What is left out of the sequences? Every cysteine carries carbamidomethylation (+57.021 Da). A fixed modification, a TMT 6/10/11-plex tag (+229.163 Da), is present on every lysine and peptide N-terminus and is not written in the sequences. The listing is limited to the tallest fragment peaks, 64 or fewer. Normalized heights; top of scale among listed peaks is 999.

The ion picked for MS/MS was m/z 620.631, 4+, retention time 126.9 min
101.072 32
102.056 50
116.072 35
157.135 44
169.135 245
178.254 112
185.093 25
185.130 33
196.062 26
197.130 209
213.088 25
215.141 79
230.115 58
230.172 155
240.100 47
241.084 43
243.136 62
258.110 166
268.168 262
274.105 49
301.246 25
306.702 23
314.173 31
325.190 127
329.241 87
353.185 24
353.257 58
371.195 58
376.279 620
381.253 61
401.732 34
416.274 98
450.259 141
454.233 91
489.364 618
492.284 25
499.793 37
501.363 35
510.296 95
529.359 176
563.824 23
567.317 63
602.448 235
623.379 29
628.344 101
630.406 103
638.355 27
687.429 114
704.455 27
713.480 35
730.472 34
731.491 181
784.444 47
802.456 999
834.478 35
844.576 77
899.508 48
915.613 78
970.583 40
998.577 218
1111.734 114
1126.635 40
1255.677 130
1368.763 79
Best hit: VSLTGDPVQEIPVALEILK [confident]
Mods: only the fixed ones | Formula: C108[13C]8H197N23[15N]2O33 | Calculated mass: 2478.4715 Da | Source protein: 4-hydroxy-3-methylbut-2-en-1-yl diphosphate synthase (flavodoxin) (ispG, B8FR29) | Species: Desulfitobacterium hafniense | Observed mass: 2478.495 Da | Residues whose order the peaks leave open: P12-V13
Fragment ions: 101.072 imm. Q, 102.056 imm. E, 157.135 internal AL-CO, 169.135 internal PV-CO, 185.093 internal DP-CO, 185.130 internal AL, 197.130 internal PV, 213.088 internal DP, 215.141 internal LT, 230.115 internal QE-CO, 230.172 cleaved tag, 240.100 internal QE-H2O, 243.136 internal EI, 258.110 internal QE, 268.168 internal PVA, 274.105 internal TGD, 301.246 a1, 314.173 internal ALE, 325.190 internal PVQ, 329.241 b1, 353.185 internal QEI-H2O, 371.195 internal QEI, 376.279 y1, 381.253 internal IPVA, 416.274 b2, 454.233 internal PVQE, 489.364 y2, 501.363 a3, 510.296 internal PVALE, 529.359 b3, 567.317 internal PVQEI, 602.448 y3, 623.379 internal PVALEI, 630.406 b4, 687.429 b5, 713.480 y4-H2O, 731.491 y4, 784.444 b6-H2O, 802.456 b6, 844.576 y5, 899.508 b7, 915.613 y6, 970.583 a8, 998.577 b8, 1111.734 y8, 1126.635 b9, 1255.677 b10, 1368.763 b11

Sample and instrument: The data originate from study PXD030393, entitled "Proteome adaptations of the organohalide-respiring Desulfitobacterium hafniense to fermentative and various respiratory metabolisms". Sample organism: Desulfitobacterium hafniense DCB-2. Experimental condition: strain: DCB-2; material: cells; extract: OFF-Gel peptide fraction; fraction: 01. The protease here was trypsin. Mass spectrometer Orbitrap Fusion Lumos, fragmentation HCD.